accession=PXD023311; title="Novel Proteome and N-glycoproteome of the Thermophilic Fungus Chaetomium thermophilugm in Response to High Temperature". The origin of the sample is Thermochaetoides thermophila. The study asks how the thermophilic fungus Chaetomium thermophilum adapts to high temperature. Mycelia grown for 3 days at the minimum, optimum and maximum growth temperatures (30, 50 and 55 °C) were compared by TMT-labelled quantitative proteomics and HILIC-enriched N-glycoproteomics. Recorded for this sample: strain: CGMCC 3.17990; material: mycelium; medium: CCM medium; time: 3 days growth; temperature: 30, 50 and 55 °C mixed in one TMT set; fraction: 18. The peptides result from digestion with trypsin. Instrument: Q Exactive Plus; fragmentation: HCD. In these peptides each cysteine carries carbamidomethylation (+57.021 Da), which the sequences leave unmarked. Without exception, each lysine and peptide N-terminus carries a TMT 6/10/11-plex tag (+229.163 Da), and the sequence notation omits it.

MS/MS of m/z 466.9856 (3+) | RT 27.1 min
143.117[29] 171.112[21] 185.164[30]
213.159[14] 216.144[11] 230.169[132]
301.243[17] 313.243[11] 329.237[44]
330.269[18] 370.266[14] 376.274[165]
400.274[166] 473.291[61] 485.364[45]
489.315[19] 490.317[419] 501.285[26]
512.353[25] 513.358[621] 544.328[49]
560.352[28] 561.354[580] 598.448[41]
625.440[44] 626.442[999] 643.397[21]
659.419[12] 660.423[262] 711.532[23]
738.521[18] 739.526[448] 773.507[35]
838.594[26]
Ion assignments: 376.274 is y1 +K, 490.317 is y2 +N, 561.354 is y3 +A, 660.423 is y4 +V, 773.507 is y5 +I, 329.237 is b1 +V, 400.274 is b2 +A, 513.358 is b3 +I, 626.442 is b4 +I, 739.526 is b5 +I, 838.594 is b6 +V, 473.291 is y2-NH3, 544.328 is y3-NH3, 643.397 is y4-NH3, 301.243 is a1, 485.364 is a3, 598.448 is a4, 711.532 is a5, 143.117 is internal VA-CO, 171.112 is internal VA, 185.164 is internal IV-CO, 213.159 is internal IV, 230.169 is intact tag
First choice: VAIIIVANK
Match confidence: 0.99
Theoretical neutral mass: 1397.9376 Da; Intensity explained: 95%; Bonds covered: 8 of 8; Protein match: F-actin-capping protein subunit alpha (CTHT_0041430, P9WF01); Position in protein: 145-153; Precursor neutral mass: 1397.935 Da